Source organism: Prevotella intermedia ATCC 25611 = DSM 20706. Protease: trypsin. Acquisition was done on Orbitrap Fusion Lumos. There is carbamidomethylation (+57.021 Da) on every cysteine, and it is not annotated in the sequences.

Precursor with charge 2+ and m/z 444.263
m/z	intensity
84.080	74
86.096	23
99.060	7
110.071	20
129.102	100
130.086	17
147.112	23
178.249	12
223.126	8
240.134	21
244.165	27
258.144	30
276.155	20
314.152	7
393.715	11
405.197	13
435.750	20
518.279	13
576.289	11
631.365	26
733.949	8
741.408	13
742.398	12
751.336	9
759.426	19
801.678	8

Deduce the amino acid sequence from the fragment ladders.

The precursor ion (m/z 444.263, charge 2+) has a neutral mass of 886.511 Da.

Starting from water plus a proton (19.018), the y series reads from the C-terminus:
y1 147.112: +128.094 = K
y2 276.155: +129.043 = E
y3 405.197: +129.042 = E
y4 518.279: +113.082 = L/I
y5 631.365: +113.086 = L/I
y6 759.426: +128.061 = Q
Subtracting the last y ion from MH+: 128.09 = K

The matched sequence, KQLLEEK, has a theoretical mass of 886.512 Da. The masses do not tell L from I, so that choice is not read from the ladders.

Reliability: 0.99
Assigned peaks:
y_1: 147.112
y_2: 276.155
y_3: 405.197
y_4: 518.279
y_5: 631.365
y_6: 759.426
b_6: 741.408
y_1-H2O: 129.102
y_1-NH3: 130.086
y_2-H2O: 258.144
y_6-NH3: 742.398
b_2-NH3: 240.134
precursor-NH3++: 435.750
imm. K-NH3: 84.080
imm. L/I: 86.096